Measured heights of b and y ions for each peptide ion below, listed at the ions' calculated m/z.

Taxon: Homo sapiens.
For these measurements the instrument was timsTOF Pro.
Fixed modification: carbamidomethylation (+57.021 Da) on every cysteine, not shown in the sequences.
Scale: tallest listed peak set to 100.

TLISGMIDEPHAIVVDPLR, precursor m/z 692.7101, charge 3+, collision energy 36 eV
- 385.256=42 <y3>
- 415.255=100 <b4>
- 500.283=47 <y4>
- 623.351=40 <y11++>
- 680.865=62 <y12++>
- 698.420=34 <y6>
- 737.407=52 <y13++>
- 811.504=23 <y7>
- 831.428=64 <b8>
- 831.438=52 <y15++>
- 874.954=48 <y16++>
- 882.541=48 <y8>
- 931.496=46 <y17++>
- 1019.600=37 <y9>
- 1116.652=28 <y10>
- 1245.695=41 <y11>

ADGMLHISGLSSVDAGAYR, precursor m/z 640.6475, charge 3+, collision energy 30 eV
- 409.219=54 <y3>
- 466.241=85 <y4>
- 537.278=40 <y5>
- 625.276=100 <b6>
- 652.305=77 <y6>
- 727.851=62 <b15++>
- 738.360=52 <b7>
- 751.373=83 <y7>
- 773.405=62 <y15++>
- 825.392=93 <b8>
- 838.405=47 <y8>
- 873.412=52 <b18++>
- 882.414=7 <b9>
- 925.437=36 <y9>
- 995.498=20 <b10>
- 1082.530=43 <b11>
- 1095.543=33 <y11>
- 1169.562=52 <b12>
- 1182.575=83 <y12>

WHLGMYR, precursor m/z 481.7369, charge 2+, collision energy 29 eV
- 324.146=90 <b2>
- 338.182=72 <y2>
- 437.230=39 <b3>
- 526.244=57 <y4>
- 625.292=20 <b5>
- 639.328=84 <y5>
- 776.387=100 <y6>

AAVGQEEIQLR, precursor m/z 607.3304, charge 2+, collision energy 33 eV
- 242.150=30 <b3>
- 288.203=25 <y2>
- 299.171=31 <b4>
- 416.262=36 <y3>
- 427.230=36 <b5>
- 529.346=66 <y4>
- 658.388=29 <y5>
- 685.315=22 <b7>
- 787.431=80 <y6>
- 915.489=42 <y7>
- 972.511=100 <y8>
- 1071.579=47 <y9>
- 1142.616=13 <y10>

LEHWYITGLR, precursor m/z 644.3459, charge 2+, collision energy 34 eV
- 380.193=84 <b3>
- 559.356=100 <y5>
- 566.272=9 <b4>
- 722.420=71 <y6>
- 729.336=62 <b5>
- 842.420=75 <b6>
- 908.499=83 <y7>
- 1045.558=22 <y8>

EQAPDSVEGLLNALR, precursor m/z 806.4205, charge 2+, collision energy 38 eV
- 329.146=100 <b3>
- 359.240=66 <y3>
- 473.283=62 <y4>
- 586.367=37 <y5>
- 756.473=53 <y7>
- 856.368=41 <b8>
- 885.515=36 <y8>
- 984.584=45 <y9>
- 1071.616=31 <y10>
- 1186.643=39 <y11>
- 1283.695=46 <y12>
- 1354.733=28 <y13>

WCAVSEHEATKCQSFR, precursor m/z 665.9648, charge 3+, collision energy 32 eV
- 322.187=28 <y2>
- 347.117=28 <b2>
- 409.219=24 <y3>
- 418.154=38 <b3>
- 499.248=30 <y8++>
- 500.203=19 <b8++>
- 535.722=26 <b9++>
- 537.278=35 <y4>
- 586.245=28 <b10++>
- 604.255=62 <b5>
- 632.299=42 <y10++>
- 696.820=26 <y11++>
- 697.309=41 <y5>
- 730.308=25 <b12++>
- 733.297=13 <b6>
- 740.336=36 <y12++>
- 789.870=29 <y13++>
- 794.338=39 <b13++>
- 825.389=94 <y14++>
- 825.404=52 <y6>
- 870.356=23 <b7>
- 905.404=100 <y15++>
- 911.388=29 <b15++>
- 926.451=12 <y7>
- 997.488=18 <y8>
- 999.399=21 <b8>
- 1070.436=30 <b9>
- 1126.531=27 <y9>
- 1171.484=30 <b10>
- 1263.590=25 <y10>

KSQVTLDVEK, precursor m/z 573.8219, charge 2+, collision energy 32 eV
- 375.224=69 <y3>
- 443.261=100 <b4>
- 704.383=61 <y6>
- 772.420=43 <b7>
- 803.451=50 <y7>
- 871.488=99 <b8>
- 931.509=63 <y8>
- 1000.531=40 <b9>
- 1018.542=56 <y9>

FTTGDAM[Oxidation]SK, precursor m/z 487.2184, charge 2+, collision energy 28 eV
- 249.123=33 <b2>
- 381.180=51 <y3>
- 452.217=31 <y4>
- 567.244=48 <y5>
- 624.266=93 <y6>
- 725.313=80 <y7>
- 740.292=45 <b7>
- 826.361=100 <y8>

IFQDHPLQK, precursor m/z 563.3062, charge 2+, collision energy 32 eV
- 275.171=100 <y2>
- 388.255=35 <y3>
- 485.308=63 <y4>
- 622.367=47 <y5>
- 641.304=83 <b5>
- 737.394=42 <y6>
- 738.357=57 <b6>
- 851.441=60 <b7>
- 865.453=52 <y7>
- 979.500=73 <b8>
- 1012.521=55 <y8>

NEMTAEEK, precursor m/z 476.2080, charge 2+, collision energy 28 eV
- 405.198=92 <y3>
- 476.235=86 <y4>
- 577.283=100 <y5>
- 708.323=96 <y6>
- 837.366=77 <y7>

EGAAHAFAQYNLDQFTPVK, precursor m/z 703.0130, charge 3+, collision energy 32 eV
- 342.659=22 <b7++>
- 343.234=46 <y3>
- 360.208=36 <y6++>
- 442.206=23 <b9++>
- 444.282=28 <y4>
- 466.204=50 <b5>
- 474.263=26 <y8++>
- 523.738=26 <b10++>
- 537.242=36 <b6>
- 580.760=34 <b11++>
- 591.350=51 <y5>
- 612.817=65 <y10++>
- 637.302=20 <b12++>
- 684.310=16 <b7>
- 694.815=26 <b13++>
- 719.409=35 <y6>
- 755.347=46 <b8>
- 758.844=12 <b14++>
- 834.436=100 <y7>
- 883.406=38 <b9>
- 925.465=20 <y16++>
- 947.520=21 <y8>
- 960.984=20 <y17++>
- 1046.469=18 <b10>
- 1061.563=41 <y9>
- 1160.512=11 <b11>
- 1224.626=12 <y10>
- 1273.596=16 <b12>
- 1388.623=8 <b13>